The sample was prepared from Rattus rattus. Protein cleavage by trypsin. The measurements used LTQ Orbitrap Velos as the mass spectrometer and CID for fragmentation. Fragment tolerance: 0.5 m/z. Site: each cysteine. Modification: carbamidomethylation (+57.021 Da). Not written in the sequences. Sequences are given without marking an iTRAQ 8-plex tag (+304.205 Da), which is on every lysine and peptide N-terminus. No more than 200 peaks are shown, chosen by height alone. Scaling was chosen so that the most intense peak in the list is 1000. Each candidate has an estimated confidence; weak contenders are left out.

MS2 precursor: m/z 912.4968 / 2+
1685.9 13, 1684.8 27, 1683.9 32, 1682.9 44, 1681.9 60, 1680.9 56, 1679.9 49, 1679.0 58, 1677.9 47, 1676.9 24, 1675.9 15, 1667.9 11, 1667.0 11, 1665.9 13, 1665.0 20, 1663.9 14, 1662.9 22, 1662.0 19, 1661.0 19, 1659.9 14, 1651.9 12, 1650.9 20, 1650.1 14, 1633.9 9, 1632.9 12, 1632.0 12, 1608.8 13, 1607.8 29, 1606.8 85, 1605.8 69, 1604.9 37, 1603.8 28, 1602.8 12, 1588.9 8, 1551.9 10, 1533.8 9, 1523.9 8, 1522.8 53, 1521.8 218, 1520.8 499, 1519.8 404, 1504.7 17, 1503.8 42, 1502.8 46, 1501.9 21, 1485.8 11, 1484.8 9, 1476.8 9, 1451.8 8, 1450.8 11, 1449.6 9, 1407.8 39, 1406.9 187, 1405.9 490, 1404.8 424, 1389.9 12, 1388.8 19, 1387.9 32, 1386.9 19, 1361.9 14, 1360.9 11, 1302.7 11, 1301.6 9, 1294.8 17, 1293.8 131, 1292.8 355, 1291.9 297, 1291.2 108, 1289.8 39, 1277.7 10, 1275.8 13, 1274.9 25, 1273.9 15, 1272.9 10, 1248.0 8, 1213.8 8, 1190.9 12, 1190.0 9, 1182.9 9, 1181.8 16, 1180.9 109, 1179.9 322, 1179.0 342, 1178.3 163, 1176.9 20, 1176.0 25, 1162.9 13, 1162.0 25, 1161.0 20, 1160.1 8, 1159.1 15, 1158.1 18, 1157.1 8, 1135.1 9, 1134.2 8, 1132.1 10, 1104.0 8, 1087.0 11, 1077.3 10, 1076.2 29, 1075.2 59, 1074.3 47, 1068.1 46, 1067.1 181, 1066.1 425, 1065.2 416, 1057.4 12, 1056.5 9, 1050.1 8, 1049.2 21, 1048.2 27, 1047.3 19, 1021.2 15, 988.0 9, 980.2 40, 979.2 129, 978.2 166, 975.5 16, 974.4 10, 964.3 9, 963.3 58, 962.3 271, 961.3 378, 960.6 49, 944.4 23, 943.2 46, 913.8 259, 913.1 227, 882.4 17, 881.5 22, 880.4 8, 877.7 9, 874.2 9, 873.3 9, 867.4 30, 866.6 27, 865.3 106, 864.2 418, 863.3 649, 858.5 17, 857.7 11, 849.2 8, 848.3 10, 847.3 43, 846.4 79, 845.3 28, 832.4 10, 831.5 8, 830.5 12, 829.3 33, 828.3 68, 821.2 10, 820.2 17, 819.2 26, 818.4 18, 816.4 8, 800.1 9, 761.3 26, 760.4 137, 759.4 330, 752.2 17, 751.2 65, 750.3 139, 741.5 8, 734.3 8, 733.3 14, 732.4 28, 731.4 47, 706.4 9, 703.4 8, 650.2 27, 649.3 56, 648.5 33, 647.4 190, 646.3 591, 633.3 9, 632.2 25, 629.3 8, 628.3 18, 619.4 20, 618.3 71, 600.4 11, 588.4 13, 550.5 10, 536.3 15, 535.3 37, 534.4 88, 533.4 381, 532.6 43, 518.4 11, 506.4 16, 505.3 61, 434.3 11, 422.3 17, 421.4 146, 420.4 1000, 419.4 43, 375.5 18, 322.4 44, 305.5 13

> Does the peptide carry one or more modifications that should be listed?
No modification to report.

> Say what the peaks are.
m/z 649.3: y5
m/z 750.3: y6 +T
m/z 863.3: y7 +L
m/z 978.2: y8 +D
m/z 1065.2: y9 +S
m/z 1178.3: y10 +L
m/z 1291.9: y11 +L
m/z 1404.8: y12 +I
m/z 420.4: b1 +D
m/z 646.3: b3 +IL
m/z 759.4: b4 +L
m/z 961.3: b6 +SD
m/z 1289.8: b9 +LTN
m/z 632.2: y5-NH3
m/z 845.3: y7-H2O
m/z 505.3: a2
m/z 618.3: a3
m/z 731.4: a4
m/z 533.4: b2 or y9++
m/z 421.4: b1 isotope
m/z 633.3: y5-NH3 isotope
m/z 647.4: b3 isotope
m/z 650.2: y5 isotope
m/z 751.2: y6 isotope
m/z 760.4: b4 isotope
m/z 864.2: y7 isotope
m/z 962.3: b6 isotope
m/z 979.2: y8 isotope

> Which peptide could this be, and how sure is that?
- DILLSDLTNCTVR, 0.99

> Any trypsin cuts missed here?
There are none.

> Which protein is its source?
Tubulin-specific chaperone C (Tbcc, M0R7S2, Rattus norvegicus), residues 199 to 211.

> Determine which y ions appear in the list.
y5, y6, y7, y8, y9, y10, y11 and y12.